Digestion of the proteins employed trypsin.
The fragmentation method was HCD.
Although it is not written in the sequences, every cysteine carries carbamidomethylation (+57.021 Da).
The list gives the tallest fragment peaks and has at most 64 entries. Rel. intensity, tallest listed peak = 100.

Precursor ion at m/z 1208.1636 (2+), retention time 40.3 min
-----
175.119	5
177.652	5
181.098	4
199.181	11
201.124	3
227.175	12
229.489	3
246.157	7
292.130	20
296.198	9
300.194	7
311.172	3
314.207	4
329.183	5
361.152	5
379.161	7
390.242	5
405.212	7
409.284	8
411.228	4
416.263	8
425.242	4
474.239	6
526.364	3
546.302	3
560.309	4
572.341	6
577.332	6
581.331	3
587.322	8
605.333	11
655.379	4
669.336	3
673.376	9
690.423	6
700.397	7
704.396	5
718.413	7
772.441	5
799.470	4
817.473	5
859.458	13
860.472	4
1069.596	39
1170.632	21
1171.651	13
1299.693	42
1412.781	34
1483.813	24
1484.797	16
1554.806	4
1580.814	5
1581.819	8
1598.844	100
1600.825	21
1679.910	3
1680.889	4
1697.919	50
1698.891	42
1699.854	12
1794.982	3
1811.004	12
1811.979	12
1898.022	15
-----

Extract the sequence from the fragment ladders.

In neutral form, the 2+ precursor at m/z 1208.1636 has a mass of 2414.313 Da.

y-ion ladder, read starting at the C-terminus, from H2O plus a proton (19.018):
y1 175.119: +156.101 = R
y2 246.157: +71.038 = A
y4 416.263: +170.106 = perhaps A + V, or G + L/I (order unknown)
y? 772.441: +356.178 = a gap, left open
y? 859.458: +87.017 = S
y? 1069.596: +210.138 = perhaps L/I + P (order unknown)
y? 1170.632: +101.036 = T
y? 1299.693: +129.061 = E
y? 1412.781: +113.088 = L/I
y? 1483.813: +71.032 = A
y? 1598.844: +115.031 = maybe D
y? 1697.919: +99.075 = V
y? 1811.004: +113.085 = L/I
y? 1898.022: +87.018 = S
Going from the last y ion to the whole peptide (MH+): 517.30 = a gap, left open

b series, N-terminal end first, starting from the mass of a proton (1.007):
b2 227.175: +226.168 = maybe L/I + L/I
b3 390.242: +163.067 = Y
b5 605.333: +215.091 = perhaps N + T, or Q + S (order unknown)
b6 718.413: +113.080 = L/I
b7 817.473: +99.060 = V

b 390.242 plus y 1898.022 differs from the neutral mass plus two protons by 128.06 = Q

Putting the steps together: {226.168}YQSLV{115.031}ALET{210.138}S{356.178}{170.106}AR. This is not a full sequence. L stands for leucine or isoleucine, which have the same mass.

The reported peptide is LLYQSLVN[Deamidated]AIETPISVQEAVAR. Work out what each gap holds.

The gap of 226.168 is LL, calculated 226.168.
The gap of 115.031 is N[Deamidated], calculated 115.027.
The gap of 210.138 is PI, calculated 210.137.
The gap of 356.178 is VQE, calculated 356.170.
The gap of 170.106 is AV, calculated 170.106.
Peptide mass: 2414.306 Da (calculated).

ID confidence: good
Marked peaks: y1+ = 175.12; a2+ = 199.18; internal SL = 201.12; b2+ = 227.18; y2+ = 246.16; internal YQ = 292.13; internal SLV = 300.19; internal QSL-H2O = 311.17; internal QSL = 329.18; internal YQS-H2O = 361.15; internal YQS = 379.16; b3+ = 390.24; internal LYQ = 405.21; y4+ = 416.26; a5+ = 577.33; b5-H2O+ = 587.32; b5+ = 605.33; a6+ = 690.42; b6-H2O+ = 700.40; b6+ = 718.41; y7+ = 772.44; b7-H2O+ = 799.47; b7+ = 817.47; y8+ = 859.46; y10+ = 1069.60; y11+ = 1170.63; y12+ = 1299.69; y13+ = 1412.78; y14+ = 1483.81; y15-H2O+ = 1580.81; y15-NH3+ = 1581.82; y15+ = 1598.84; y16-H2O+ = 1679.91; y16-NH3+ = 1680.89; y16+ = 1697.92; y17+ = 1811.00; y18+ = 1898.02